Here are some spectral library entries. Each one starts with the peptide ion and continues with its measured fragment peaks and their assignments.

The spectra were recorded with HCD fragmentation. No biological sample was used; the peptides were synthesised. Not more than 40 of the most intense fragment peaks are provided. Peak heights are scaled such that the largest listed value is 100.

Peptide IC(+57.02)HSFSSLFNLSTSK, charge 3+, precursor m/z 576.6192
796.420[100%] <y7>,
649.351[78%] <y6>,
120.081[47%] <imm. F>,
422.224[42%] <y4>,
819.345[39%] <b7>,
801.335[39%] <b7-H2O>,
535.309[35%] <y5>,
932.429[29%] <b8>,
914.419[29%] <b8-H2O>,
452.720[25%],
398.713[21%] <y7++>,
783.321[13%],
779.394[12%] <y7-NH3>,
335.192[11%] <y3>,
457.713[11%] <b8-H2O++>,
401.171[11%] <b7-H2O++>,
262.119[10%] <int FN>,
909.502[10%] <y8>,
597.272[9%] <b10++>,
732.310[9%] <b6>,
390.200[9%] <y7-NH3++>,
443.716[9%],
466.718[9%] <b8++>,
632.326[8%] <y6-NH3>,
645.283[8%] <b5>,
396.179[7%],
234.145[7%] <y2>,
309.147[7%],
1079.495[6%] <b9>,
392.165[6%],
996.529[6%] <y9>,
455.254[6%] <y8++>,
410.175[6%] <b7++>,
741.873[6%],
173.129[5%],
668.328[5%],
807.390[5%],
660.320[5%],
627.270[5%] <b5-H2O>,
688.247[5%]
Assignment confidence: 99%

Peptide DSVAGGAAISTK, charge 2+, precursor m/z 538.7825
775.430[100%] <y9>,
704.393[82%] <y8>,
284.124[52%] <b3-H2O>,
302.135[27%] <b3>,
203.065[19%] <b2>,
335.192[19%] <y3>,
647.376[16%] <y7>,
355.196[10%],
256.128[9%],
874.497[9%] <y10>,
448.274[7%] <y4>,
373.170[7%] <b4>,
175.071[7%] <a2>,
257.123[7%] <int AGGA>,
328.161[6%],
171.112[6%] <int VA>,
147.113[5%] <y1>,
590.346[5%] <y6>,
519.317[5%] <y5>,
185.056[5%] <b2-H2O>,
129.102[4%] <y1-H2O>,
441.247[4%],
143.117[4%] <int VA-CO>,
521.193[4%],
274.139[4%] <a3>,
248.159[4%] <y2>,
187.107[3%] <int SV>,
178.220[3%],
159.112[3%] <int SV-CO>,
757.421[3%] <y9-H2O>,
739.396[3%],
413.253[3%],
529.595[3%],
976.452[3%],
748.196[3%],
687.404[3%],
537.022[3%],
486.566[3%],
443.194[3%],
515.081[2%]
Assignment confidence: 99%

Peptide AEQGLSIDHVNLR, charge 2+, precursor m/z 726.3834
717.364[100%],
716.863[90%],
953.516[22%] <y8>,
617.832[14%] <y11-NH3++>,
626.344[14%] <y11++>,
632.836[14%],
288.203[13%] <y2>,
753.400[12%] <y6>,
661.346[12%],
1123.622[10%] <y10>,
638.373[10%] <y5>,
708.353[10%],
631.377[9%],
866.483[7%] <y7>,
175.119[7%] <y1>,
881.521[7%],
386.167[6%] <b4>,
562.314[6%] <y10++>,
402.246[5%] <y3>,
617.338[5%] <y11-H2O++>,
744.462[5%],
707.858[5%],
201.087[5%] <b2>,
471.256[4%] <a5>,
1053.568[4%],
499.251[4%] <b5>,
1066.599[4%] <y9>,
690.863[4%] <y12++>,
501.314[4%] <y4>,
568.273[3%] <b6-H2O>,
630.394[3%],
1164.539[3%],
1163.525[3%],
417.244[3%],
820.357[3%],
329.145[3%] <b3>,
530.330[2%],
1145.523[2%],
173.092[2%] <a2>,
527.295[2%]
Assignment confidence: 99%

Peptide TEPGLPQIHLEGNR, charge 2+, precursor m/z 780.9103
665.864[100%] <y12++>,
1063.565[31%] <y9>,
532.286[19%] <y9++>,
986.519[10%],
741.418[9%],
1133.581[8%],
1330.723[8%] <y12>,
498.258[8%] <b5>,
268.166[6%] <int PGL>,
899.484[6%],
725.367[5%] <y6>,
771.884[4%],
203.101[4%] <a2>,
687.336[4%],
231.096[3%] <b2>,
573.320[3%],
812.449[3%],
242.147[3%] <int QI>,
300.155[3%] <a3>,
575.285[2%],
240.170[2%],
346.179[2%] <y3>,
475.223[2%] <y4>,
657.351[2%] <y12-NH3++>,
470.260[2%] <a5>,
721.378[2%] <y13-H2O++>,
385.170[2%] <b4>,
155.080[2%] <int PG>,
317.181[2%],
480.245[2%] <b5-H2O>,
838.450[2%] <y7>,
588.317[2%] <y5>,
622.323[2%],
1189.543[2%],
771.378[2%],
987.506[1%],
606.358[1%] <int PGLPQI>,
428.211[1%],
742.412[1%],
730.373[1%] <y13++>
Assignment confidence: 99%